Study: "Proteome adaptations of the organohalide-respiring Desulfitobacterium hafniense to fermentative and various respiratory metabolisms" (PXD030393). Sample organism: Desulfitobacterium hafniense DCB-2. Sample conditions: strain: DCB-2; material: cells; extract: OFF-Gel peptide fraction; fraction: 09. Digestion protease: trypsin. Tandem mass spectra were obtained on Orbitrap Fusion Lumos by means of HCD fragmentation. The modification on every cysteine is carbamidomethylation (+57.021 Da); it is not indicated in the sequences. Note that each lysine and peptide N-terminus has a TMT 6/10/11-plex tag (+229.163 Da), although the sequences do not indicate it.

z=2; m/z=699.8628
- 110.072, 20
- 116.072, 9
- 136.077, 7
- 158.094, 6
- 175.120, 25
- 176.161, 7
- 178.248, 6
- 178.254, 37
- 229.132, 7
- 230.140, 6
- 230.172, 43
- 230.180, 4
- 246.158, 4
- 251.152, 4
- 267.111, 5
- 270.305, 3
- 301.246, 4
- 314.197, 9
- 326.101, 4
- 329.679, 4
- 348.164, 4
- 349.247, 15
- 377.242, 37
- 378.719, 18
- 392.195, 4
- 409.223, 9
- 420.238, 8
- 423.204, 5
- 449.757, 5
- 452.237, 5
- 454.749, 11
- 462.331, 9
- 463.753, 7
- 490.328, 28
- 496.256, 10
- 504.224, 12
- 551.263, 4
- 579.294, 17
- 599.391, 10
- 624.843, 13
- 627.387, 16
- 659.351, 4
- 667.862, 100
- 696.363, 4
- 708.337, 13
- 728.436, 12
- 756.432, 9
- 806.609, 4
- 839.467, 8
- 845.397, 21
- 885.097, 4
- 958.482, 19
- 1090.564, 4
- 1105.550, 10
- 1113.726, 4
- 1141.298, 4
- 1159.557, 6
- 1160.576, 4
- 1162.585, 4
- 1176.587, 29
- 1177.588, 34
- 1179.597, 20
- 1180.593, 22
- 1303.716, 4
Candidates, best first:
1) FIHEM(ox)SYAR (very high)
Elemental formula: C60[13C]4H96N15[15N]O17S
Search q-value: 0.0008
Species: Desulfitobacterium hafniense
Neutral mass: 1397.711 Da
Peak identities: 175.120: y1, 246.158: y2, 409.223: y3, 496.256: y4, 377.242: b1, 490.328: b2, 627.387: b3, 756.432: b4, 378.719: b4++, 452.237: b5++, 158.094: y1-NH3, 229.132: y2-NH3, 392.195: y3-NH3, 579.294: y5-CH4SO, 708.337: y6-CH4SO, 845.397: y7-CH4SO, 958.482: y8-CH4SO, 839.467: b5-CH4SO, 349.247: a1, 462.331: a2, 599.391: a3, 728.436: a4, 667.862: precursor-CH4SO++, 110.072: Imm-H, 136.077: Imm-Y, 230.172: cleaved tag